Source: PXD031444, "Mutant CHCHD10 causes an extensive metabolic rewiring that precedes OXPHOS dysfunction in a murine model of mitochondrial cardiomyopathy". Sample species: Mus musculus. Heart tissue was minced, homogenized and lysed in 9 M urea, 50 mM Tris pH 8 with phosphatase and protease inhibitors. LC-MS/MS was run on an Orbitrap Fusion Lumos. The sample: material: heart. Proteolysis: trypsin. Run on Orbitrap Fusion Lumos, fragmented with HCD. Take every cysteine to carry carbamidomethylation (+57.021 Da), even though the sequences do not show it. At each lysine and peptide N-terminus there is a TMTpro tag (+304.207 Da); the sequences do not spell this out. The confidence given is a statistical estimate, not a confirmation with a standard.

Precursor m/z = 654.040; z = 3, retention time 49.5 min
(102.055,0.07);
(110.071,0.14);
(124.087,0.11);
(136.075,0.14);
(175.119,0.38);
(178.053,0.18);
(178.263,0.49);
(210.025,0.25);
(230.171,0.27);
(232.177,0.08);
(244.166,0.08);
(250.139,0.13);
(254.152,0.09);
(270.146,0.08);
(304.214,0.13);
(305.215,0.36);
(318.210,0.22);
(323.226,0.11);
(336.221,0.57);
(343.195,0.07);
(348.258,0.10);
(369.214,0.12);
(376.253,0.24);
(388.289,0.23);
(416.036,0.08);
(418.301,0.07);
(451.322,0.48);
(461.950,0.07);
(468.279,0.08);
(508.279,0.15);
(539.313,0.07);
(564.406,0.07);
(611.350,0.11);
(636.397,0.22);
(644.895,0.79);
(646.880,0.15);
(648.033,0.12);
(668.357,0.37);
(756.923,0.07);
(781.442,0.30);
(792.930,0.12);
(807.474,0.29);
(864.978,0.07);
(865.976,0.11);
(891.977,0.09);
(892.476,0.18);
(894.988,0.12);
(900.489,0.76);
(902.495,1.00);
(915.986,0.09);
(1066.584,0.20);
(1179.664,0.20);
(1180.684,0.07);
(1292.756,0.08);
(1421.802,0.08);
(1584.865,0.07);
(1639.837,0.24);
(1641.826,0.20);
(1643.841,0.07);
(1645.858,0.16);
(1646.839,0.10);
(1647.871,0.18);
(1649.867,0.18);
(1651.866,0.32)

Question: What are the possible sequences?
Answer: AYEILSNEEKR
Probability correct: 99%
Other possibilities: -

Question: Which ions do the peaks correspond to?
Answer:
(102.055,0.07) E immonium;
(110.071,0.14) none;
(124.087,0.11) none;
(136.075,0.14) Y immonium;
(175.119,0.38) y1;
(178.053,0.18) none;
(178.263,0.49) none;
(210.025,0.25) none;
(230.171,0.27) none;
(232.177,0.08) none;
(244.166,0.08) none;
(250.139,0.13) none;
(254.152,0.09) none;
(270.146,0.08) none;
(304.214,0.13) y2++;
(305.215,0.36) tag ion;
(318.210,0.22) none;
(323.226,0.11) none;
(336.221,0.57) none;
(343.195,0.07) none;
(348.258,0.10) a1;
(369.214,0.12) none;
(376.253,0.24) b1;
(388.289,0.23) none;
(416.036,0.08) none;
(418.301,0.07) none;
(451.322,0.48) none;
(461.950,0.07) none;
(468.279,0.08) none;
(508.279,0.15) none;
(539.313,0.07) b2;
(564.406,0.07) none;
(611.350,0.11) none;
(636.397,0.22) none;
(644.895,0.79) none;
(646.880,0.15) y8++;
(648.033,0.12) prec-H2O+++;
(668.357,0.37) b3;
(756.923,0.07) none;
(781.442,0.30) b4;
(792.930,0.12) y10++;
(807.474,0.29) none;
(864.978,0.07) none;
(865.976,0.11) none;
(891.977,0.09) none;
(892.476,0.18) none;
(894.988,0.12) none;
(900.489,0.76) none;
(902.495,1.00) none;
(915.986,0.09) none;
(1066.584,0.20) y6;
(1179.664,0.20) y7;
(1180.684,0.07) none;
(1292.756,0.08) y8;
(1421.802,0.08) y9;
(1584.865,0.07) y10;
(1639.837,0.24) none;
(1641.826,0.20) none;
(1643.841,0.07) none;
(1645.858,0.16) none;
(1646.839,0.10) none;
(1647.871,0.18) none;
(1649.867,0.18) none;
(1651.866,0.32) none

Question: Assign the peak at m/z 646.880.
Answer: Identity of m/z 646.880: y8++ - the last 8 residues (ILSNEEKR), charge 2+.

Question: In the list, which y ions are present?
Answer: y1, y2, y6, y7, y8, y9 and y10.